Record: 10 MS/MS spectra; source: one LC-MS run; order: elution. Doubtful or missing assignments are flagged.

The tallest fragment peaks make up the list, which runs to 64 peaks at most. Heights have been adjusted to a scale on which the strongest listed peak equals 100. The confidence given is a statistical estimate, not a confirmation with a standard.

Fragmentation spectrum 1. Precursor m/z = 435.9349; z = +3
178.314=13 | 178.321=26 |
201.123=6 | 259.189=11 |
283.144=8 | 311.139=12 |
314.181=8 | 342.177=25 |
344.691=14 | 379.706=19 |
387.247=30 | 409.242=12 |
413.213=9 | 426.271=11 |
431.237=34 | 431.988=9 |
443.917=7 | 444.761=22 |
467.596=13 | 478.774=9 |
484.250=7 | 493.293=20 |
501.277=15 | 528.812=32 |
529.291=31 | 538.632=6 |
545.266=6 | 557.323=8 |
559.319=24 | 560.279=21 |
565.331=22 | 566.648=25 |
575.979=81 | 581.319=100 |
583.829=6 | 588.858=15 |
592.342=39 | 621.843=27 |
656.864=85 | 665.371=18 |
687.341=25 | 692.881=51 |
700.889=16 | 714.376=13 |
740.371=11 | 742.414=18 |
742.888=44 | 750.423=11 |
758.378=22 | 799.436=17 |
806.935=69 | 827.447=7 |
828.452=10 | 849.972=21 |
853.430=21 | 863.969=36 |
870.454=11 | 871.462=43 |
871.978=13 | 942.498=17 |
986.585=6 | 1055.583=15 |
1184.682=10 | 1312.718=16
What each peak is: b_8-17(2+) 409.242, c_8(2+) 426.271, c_11(2+) 588.858
Top candidate: KLVAALHTPEVK
How sure: weak
Close rivals: nothing close
Measured neutral mass: 1304.783 Da

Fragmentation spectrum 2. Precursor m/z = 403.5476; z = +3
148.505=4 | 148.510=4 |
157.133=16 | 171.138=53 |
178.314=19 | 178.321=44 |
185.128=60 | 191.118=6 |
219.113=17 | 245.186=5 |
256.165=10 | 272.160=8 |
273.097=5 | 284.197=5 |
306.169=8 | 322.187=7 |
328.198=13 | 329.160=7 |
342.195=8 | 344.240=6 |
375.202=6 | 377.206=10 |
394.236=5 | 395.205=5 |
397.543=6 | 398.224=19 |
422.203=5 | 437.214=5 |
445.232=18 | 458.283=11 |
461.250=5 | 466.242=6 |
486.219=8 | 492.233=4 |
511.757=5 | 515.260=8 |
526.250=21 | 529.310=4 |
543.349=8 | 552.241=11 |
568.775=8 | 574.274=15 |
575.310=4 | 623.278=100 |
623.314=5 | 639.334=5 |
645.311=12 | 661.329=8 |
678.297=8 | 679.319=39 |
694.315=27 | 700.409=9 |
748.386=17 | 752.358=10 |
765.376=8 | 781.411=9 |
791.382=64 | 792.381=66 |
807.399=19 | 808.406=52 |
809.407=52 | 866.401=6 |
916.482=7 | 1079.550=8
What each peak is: b_6(2+) 342.195, c_3 344.240, z_3 395.205, precursor-18(3+) 397.543, c_4 458.283, z_8(2+) 511.757, y_4 526.250, z_5 623.314, y_5 639.334, c_6 700.409, z_6 752.358, z_7 866.401, c_8 916.482, c_9 1079.550
Top candidate: GLRNELDTYK
How sure: strong
Close rivals: nothing close
Chemical formula: C52H85N15O18; Bond coverage: 8 of 9; Measured neutral mass: 1207.621 Da

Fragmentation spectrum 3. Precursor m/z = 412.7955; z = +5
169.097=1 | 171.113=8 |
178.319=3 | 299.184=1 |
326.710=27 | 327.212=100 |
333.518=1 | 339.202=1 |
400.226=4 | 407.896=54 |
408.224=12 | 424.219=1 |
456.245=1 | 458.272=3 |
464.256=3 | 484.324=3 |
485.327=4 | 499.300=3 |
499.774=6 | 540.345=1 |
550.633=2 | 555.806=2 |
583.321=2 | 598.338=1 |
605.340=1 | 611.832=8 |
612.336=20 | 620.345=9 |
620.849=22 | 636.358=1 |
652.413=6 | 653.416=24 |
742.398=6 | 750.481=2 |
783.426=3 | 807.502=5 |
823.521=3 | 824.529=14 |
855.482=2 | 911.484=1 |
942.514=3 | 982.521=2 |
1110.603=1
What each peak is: no ion series assigned
Top candidate: VDDHEKGVTAEDFTGFHR
How sure: weak
Close rivals: nothing close
Measured neutral mass: 2058.941 Da

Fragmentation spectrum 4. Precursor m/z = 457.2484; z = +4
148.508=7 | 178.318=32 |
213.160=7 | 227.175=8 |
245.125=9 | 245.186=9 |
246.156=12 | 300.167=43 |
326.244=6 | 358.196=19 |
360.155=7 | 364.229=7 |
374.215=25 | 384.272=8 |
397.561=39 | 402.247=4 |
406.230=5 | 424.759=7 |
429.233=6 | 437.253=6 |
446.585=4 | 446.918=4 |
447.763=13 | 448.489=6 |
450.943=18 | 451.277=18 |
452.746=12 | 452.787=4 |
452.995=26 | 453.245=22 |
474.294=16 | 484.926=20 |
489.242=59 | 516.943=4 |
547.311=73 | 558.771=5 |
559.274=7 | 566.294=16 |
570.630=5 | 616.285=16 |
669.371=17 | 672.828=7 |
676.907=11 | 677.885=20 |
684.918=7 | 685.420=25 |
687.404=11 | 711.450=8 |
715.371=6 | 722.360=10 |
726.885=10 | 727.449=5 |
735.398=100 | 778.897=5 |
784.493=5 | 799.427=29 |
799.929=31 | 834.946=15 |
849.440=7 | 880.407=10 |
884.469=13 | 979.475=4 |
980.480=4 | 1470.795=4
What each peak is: internal-VI 213.160, y_4(2+) 245.125, y_2 246.156, z_3 358.196, internal-PFD 360.155, y_3 374.215, c_3 384.272, b_10(3+) 397.561, c_7(2+) 424.759, b_11(3+) 446.585, b_11(3+)+i 446.918, precursor-18(4+) 452.746, precursor-17(4+) 452.995, precursor-17(4+)+i 453.245, c_8(2+) 474.294, b_12(3+) 484.926, y_4 489.242, b_9(2+) 547.311, z_9(2+) 558.771, z_9(2+)+i 559.274, z_14(3+) 566.294, z_10(2+) 616.285, b_11(2+) 669.371, z_11(2+) 672.828, c_11(2+) 677.885, c_6 711.450, z_12(2+) 722.360, b_12(2+) 726.885, c_12(2+) 735.398, y_13(2+) 778.897, c_13(2+) 799.427, c_13(2+)+i 799.929, c_14(2+) 834.946, z_7 880.407, z_8 979.475, z_8+1 980.480
Top candidate: IRPVIDHVYPFDQAR
How sure: very strong
Close rivals: nothing close
Chemical formula: C84H128N24O22; Bond coverage: 14 of 14; Measured neutral mass: 1824.964 Da

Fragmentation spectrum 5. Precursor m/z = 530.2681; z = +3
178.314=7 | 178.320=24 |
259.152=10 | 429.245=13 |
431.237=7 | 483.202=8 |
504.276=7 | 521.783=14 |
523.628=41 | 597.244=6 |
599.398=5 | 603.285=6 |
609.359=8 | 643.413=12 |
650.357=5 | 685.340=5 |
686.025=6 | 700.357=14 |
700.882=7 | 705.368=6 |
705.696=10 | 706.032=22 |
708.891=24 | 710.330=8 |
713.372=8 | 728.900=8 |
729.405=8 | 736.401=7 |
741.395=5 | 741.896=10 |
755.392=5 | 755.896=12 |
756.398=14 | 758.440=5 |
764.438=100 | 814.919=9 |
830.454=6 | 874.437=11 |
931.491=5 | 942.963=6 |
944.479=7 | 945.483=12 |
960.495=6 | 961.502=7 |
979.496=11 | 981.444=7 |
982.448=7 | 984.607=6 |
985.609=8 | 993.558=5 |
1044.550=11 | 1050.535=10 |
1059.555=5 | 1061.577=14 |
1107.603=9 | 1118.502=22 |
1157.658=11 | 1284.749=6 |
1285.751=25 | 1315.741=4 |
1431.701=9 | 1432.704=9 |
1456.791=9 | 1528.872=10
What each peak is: c_4 483.202, c_5 597.244, z_5 609.359, c_6 710.330, z_13(2+) 713.372, c_9 981.444, c_9+i 982.448, z_9 993.558, z_10 1107.603, c_10 1118.502, c_13 1431.701, c_13+i 1432.704
Top candidate: M[Oxidation]GFNNLGVDHLLSR
How sure: strong
Close rivals: nothing close
Chemical formula: C68H109N21O21S; Bond coverage: 7 of 13; Measured neutral mass: 1587.782 Da

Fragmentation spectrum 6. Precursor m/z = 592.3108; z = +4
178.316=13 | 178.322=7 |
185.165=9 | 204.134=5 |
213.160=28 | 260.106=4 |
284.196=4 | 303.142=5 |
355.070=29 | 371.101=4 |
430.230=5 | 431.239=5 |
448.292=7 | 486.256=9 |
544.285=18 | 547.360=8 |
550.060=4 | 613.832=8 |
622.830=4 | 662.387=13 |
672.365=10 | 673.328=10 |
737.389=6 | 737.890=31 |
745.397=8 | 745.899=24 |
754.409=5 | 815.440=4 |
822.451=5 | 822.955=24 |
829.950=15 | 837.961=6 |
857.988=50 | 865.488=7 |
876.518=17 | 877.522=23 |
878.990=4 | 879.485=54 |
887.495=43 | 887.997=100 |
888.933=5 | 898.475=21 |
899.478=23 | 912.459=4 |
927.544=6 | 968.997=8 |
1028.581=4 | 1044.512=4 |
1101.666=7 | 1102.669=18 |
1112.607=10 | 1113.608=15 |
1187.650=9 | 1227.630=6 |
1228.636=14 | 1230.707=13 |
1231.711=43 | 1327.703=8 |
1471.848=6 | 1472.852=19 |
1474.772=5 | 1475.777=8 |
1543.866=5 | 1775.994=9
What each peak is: c_3-1 430.230, c_3 431.239, y_11(2+) 613.832, c_7 815.440, b_8 912.459, z_18(2+) 968.997, c_9 1044.512
Top candidate: IYHLAAENDLPVMLHSNITSK
How sure: strong
Close rivals: nothing close
Chemical formula: C105H168N28O32S; Bond coverage: 5 of 20; Measured neutral mass: 2365.214 Da

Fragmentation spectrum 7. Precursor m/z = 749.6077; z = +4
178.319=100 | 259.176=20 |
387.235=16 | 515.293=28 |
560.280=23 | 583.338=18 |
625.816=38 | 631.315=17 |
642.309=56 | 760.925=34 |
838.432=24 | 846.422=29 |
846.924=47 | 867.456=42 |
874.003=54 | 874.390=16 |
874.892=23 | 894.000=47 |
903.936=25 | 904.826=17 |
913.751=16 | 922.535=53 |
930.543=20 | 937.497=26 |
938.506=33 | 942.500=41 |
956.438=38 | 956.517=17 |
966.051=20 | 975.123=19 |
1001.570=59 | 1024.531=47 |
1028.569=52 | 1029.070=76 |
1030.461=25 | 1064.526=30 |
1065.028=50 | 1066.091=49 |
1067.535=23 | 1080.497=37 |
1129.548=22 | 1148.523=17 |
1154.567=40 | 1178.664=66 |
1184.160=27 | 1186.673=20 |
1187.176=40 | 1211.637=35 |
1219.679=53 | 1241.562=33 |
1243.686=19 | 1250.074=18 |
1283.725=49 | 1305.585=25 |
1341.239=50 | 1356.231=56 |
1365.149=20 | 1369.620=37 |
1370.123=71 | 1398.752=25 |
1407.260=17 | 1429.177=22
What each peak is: c_2 259.176, c_3 387.235, c_4 515.293, c_6 838.432, c_13(2+) 846.422, c_13(2+)+i 846.924, z_14(2+) 874.390, z_14(2+)+i 874.892, c_14(2+) 903.936, c_7 937.497, c_8 1024.531, z_17(2+) 1030.461, c_17(2+) 1064.526, c_17(2+)+i 1065.028, z_19(2+) 1148.523, z_20(2+) 1241.562, z_11 1305.585, c_22(2+) 1365.149, z_22(2+) 1369.620, z_22(2+)+i 1370.123, c_23(2+) 1429.177
Top candidate: LQQQWHVSQPQWQDALHEC[Carbamidomethyl]LAQQH
How sure: very strong
Close rivals: nothing close
Chemical formula: C131H191N41O39S; Bond coverage: 13 of 23; Measured neutral mass: 2994.402 Da

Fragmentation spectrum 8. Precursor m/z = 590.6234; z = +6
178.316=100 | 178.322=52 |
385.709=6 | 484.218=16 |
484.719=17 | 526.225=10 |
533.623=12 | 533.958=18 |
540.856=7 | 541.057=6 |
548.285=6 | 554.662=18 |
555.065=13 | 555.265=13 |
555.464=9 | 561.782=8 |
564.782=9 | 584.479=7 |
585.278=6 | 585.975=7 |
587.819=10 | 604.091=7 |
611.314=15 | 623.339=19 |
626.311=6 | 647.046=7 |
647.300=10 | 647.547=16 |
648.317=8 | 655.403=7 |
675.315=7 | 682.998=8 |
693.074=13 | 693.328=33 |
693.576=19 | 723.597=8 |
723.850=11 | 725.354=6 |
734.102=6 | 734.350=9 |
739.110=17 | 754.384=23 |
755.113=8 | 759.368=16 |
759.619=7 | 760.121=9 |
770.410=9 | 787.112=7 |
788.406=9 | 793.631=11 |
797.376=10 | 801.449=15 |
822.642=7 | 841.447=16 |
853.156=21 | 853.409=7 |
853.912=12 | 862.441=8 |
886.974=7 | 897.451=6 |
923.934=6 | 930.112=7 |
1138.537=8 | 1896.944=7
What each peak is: y_6(2+) 385.709, y_5 623.339, c_18(3+) 682.998, b_6 725.354, z_6 754.384, y_6 770.410, c_21(3+) 797.376, y_7 841.447, z_16(2+) 923.934
Top candidate: VHDHHVSITHDGVEIESHDVEDPLAFVETFK
How sure: strong
Close rivals: nothing close
Chemical formula: C157H232N42O52; Bond coverage: 7 of 30; Measured neutral mass: 3537.697 Da

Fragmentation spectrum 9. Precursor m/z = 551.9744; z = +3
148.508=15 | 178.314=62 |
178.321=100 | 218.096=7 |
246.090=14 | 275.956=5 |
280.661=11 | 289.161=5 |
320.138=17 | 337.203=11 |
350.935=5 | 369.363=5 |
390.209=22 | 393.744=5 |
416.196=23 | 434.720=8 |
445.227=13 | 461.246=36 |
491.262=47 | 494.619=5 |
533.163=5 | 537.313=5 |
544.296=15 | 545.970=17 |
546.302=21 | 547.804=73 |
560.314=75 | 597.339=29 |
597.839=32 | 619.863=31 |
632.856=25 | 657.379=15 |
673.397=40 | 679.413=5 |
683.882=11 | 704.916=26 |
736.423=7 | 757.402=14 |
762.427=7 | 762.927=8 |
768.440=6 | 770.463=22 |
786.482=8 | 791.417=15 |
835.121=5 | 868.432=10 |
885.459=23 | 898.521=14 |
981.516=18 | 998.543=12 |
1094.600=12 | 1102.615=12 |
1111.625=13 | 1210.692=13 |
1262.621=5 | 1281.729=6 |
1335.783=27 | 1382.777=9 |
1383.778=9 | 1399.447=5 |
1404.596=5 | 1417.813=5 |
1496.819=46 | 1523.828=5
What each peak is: a_2 218.096, b_2 246.090, y_5(2+) 280.661, y_2 289.161, c_3 320.138, y_6(2+) 337.203, y_3 390.209, y_7(2+) 393.744, b_4 416.196, z_4 445.227, y_4 461.246, z_5 544.296, precursor-18(3+) 545.970, precursor-17(3+) 546.302, y_5 560.314, y_11(2+) 619.863, z_6 657.379, y_6 673.397, internal-PINQLI 679.413, y_13(2+) 704.916, c_7 757.402, z_14(2+) 762.427, z_14(2+)+i 762.927, z_7 770.463, y_7 786.482, b_8 868.432, c_8 885.459, z_8 898.521, b_9 981.516, c_9 998.543, b_10 1094.600, c_10 1111.625, c_11 1210.692, c_12 1281.729, z_12 1335.783, c_13 1382.777, c_13+i 1383.778, c_14 1496.819
Top candidate: NMGLPINQLIVATNR
How sure: very strong
Close rivals: nothing close
Chemical formula: C71H124N22O21S; Bond coverage: 12 of 14; Measured neutral mass: 1652.901 Da

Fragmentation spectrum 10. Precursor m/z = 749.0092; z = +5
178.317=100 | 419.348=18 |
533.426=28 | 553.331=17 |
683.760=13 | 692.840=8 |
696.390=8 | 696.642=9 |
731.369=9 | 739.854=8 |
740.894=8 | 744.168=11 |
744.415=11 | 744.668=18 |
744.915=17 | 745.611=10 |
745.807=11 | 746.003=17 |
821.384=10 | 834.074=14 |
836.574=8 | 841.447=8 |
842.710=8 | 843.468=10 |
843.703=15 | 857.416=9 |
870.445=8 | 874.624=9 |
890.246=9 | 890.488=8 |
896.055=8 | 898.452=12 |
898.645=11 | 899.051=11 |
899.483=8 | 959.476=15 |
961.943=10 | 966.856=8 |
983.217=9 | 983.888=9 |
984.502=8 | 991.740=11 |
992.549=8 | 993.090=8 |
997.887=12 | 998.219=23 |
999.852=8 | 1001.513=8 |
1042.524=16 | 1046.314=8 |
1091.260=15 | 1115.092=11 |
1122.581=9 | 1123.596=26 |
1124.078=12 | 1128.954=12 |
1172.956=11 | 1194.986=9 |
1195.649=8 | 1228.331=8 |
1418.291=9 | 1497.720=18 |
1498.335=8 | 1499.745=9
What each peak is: b_16(3+) 553.331, y_6 731.369, b_26(3+) 890.488, y_8 959.476, c_19(2+) 993.090, y_19(2+) 1042.524, y_14-17 1499.745
Top candidate: LVKPHGLSLAGVFPQLPNVAWTSQGAIDINELAER
How sure: weak
Close rivals: nothing close
Measured neutral mass: 3740.010 Da

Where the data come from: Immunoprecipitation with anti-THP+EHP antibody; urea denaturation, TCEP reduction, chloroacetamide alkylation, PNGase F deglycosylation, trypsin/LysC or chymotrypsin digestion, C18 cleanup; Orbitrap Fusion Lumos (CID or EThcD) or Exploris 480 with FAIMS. Sample details: organism: Homo sapiens; method: Orbitrap Fusion Lumos, trypsin digest, EThcD. Enzyme used for proteolysis: trypsin. Fragmentation used: EThcD.